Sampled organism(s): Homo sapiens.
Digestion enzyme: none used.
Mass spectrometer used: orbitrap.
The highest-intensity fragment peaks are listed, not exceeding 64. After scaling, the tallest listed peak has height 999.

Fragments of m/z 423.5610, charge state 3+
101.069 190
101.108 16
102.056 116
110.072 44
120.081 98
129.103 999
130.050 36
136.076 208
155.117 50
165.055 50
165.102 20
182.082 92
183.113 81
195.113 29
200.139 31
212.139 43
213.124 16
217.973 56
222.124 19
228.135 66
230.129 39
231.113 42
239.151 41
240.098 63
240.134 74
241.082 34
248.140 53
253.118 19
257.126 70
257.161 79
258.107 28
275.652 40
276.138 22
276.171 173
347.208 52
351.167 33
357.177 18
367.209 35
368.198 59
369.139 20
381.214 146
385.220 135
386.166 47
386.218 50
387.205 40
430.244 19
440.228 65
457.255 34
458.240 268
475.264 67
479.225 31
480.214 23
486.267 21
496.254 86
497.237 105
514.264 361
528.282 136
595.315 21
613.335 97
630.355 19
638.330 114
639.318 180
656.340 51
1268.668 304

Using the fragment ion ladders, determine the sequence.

The 3+ precursor at m/z 423.5610 corresponds to a neutral mass of 1267.661 Da.

y series, reading in from the C-terminus, initial value water plus a proton (19.018):
y1 182.082: +163.064 = Y
y2 253.118: +71.036 = A
y3 381.214: +128.096 = K
y4 528.282: +147.068 = F
y5 656.340: +128.058 = Q
From the last y ion up to MH+: 612.33 = a gap, not read here

b ions in order from the N-terminus, measured from a proton (1.007):
b2 257.161: +256.154 = a gap that may be K + Q (this step gives no order)
b3 385.220: +128.059 = Q
b4 514.264: +129.044 = E
b5 613.335: +99.071 = V

That gives <256.154>QEVQFKAY; these steps do not settle the rest.

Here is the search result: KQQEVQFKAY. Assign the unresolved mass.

256.154: KQ, 256.154 by calculation
Total: 1267.656 Da calculated, 1267.661 Da from the precursor.

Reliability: very high
Fragment assignments:
m/z 101.108: a(1)+
m/z 102.056: imm. E
m/z 120.081: imm. F
m/z 136.076: imm. Y
m/z 182.082: y(1)+
m/z 239.151: b(2)-H2O+
m/z 240.134: b(2)-NH3+
m/z 253.118: y(2)+
m/z 257.161: b(2)+
m/z 347.208: FKA internal
m/z 357.177: QEV internal
m/z 367.209: b(3)-H2O+
m/z 368.198: b(3)-NH3+
m/z 381.214: y(3)+
m/z 385.220: b(3)+
m/z 386.166: QQE internal
m/z 475.264: QFKA internal
m/z 486.267: a(4)+
m/z 496.254: b(4)-H2O+
m/z 497.237: b(4)-NH3+
m/z 514.264: b(4)+
m/z 528.282: y(4)+
m/z 595.315: b(5)-H2O+
m/z 613.335: b(5)+
m/z 639.318: y(5)-NH3+
m/z 656.340: y(5)+
m/z 1268.668: parent+